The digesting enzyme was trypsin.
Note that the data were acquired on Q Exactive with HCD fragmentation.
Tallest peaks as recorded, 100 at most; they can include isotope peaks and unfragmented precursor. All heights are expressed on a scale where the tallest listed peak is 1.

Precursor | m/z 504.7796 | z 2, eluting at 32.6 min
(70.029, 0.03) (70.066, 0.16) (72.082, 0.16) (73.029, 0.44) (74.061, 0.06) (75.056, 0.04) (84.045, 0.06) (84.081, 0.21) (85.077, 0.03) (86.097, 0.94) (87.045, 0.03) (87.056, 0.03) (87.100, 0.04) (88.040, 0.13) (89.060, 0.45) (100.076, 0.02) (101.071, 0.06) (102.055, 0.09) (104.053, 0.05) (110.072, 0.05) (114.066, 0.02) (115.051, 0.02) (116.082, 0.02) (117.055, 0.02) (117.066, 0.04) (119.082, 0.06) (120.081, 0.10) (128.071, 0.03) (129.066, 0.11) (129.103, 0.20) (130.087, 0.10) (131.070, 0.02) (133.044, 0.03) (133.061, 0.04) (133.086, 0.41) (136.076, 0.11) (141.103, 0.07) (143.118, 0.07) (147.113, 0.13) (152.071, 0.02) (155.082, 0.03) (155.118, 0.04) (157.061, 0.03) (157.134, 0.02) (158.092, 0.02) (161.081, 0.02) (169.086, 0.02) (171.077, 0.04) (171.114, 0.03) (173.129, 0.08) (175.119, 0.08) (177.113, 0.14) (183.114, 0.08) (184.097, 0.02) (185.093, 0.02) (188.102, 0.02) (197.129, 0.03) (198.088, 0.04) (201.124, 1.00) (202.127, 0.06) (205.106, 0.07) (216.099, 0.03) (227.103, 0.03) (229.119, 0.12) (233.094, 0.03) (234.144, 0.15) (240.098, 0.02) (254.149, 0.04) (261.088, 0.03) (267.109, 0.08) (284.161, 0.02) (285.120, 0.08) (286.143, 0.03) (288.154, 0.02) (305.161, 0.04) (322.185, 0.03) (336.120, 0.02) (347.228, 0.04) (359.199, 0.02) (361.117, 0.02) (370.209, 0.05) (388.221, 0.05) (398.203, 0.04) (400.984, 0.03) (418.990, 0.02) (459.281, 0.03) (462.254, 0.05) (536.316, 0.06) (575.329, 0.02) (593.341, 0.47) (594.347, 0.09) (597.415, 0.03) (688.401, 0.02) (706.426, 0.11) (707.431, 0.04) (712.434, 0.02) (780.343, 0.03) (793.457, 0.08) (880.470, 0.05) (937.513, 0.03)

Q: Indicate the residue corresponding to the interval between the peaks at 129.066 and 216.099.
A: The peaks are 87.033 apart, matching serine (S) with residue mass 87.032.

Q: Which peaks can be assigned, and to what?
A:
| m/z | ion |
|---|---|
| 175.12 | y1 |
| 322.19 | y2 |
| 536.32 | y4 |
| 593.34 | y5 |
| 706.43 | y6 |
| 793.46 | y7 |
| 937.51 | y9 |
| 129.07 | b2 |
| 216.10 | b3 |
| 158.09 | y1-NH3 |
| 305.16 | y2-NH3 |
| 575.33 | y5-H2O |
| 198.09 | b3-H2O |
| 285.12 | b4-H2O |
| 398.20 | b5-H2O |
| 101.07 | a2 |
| 188.10 | a3 |
| 288.15 | internal SSI |
| 74.06 | imm. T |
| 86.10 | imm. L/I |
| 120.08 | imm. F |
| 87.10 | imm. L/I+i |
| 594.35 | y5+i |
| 707.43 | y6+i |

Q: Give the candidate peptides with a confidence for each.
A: AGSSIGTLFR
Confidence: very strong, 99%

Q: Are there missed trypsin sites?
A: Zero missed sites.

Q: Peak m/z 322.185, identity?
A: Identity of m/z 322.185: y2 - the last 2 residues (FR), charge 1+.

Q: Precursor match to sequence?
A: A theoretical m/z of 504.7773 puts the error at +4.6 ppm.